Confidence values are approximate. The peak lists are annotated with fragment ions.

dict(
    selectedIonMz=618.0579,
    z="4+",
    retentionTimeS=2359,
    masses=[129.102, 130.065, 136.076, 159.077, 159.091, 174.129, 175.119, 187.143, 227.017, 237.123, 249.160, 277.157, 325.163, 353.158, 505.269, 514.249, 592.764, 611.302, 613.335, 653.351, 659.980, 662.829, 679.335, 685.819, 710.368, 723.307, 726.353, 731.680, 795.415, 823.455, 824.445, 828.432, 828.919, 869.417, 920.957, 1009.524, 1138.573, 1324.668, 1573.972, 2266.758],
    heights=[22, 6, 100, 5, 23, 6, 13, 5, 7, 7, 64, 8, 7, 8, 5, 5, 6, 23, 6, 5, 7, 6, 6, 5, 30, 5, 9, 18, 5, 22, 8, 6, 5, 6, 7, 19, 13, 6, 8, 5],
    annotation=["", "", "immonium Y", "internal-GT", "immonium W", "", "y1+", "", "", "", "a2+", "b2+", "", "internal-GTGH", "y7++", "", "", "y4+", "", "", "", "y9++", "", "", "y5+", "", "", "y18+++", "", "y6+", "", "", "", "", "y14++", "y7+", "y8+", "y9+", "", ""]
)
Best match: YIGTGHADTTKWEWLVNQH(+57.02)R, 40%
Observed mass: 2468.202 Da

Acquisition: Derived from Homo sapiens. enzyme=trypsin. Mass spectrometer Orbitrap Exploris 480, fragmentation HCD.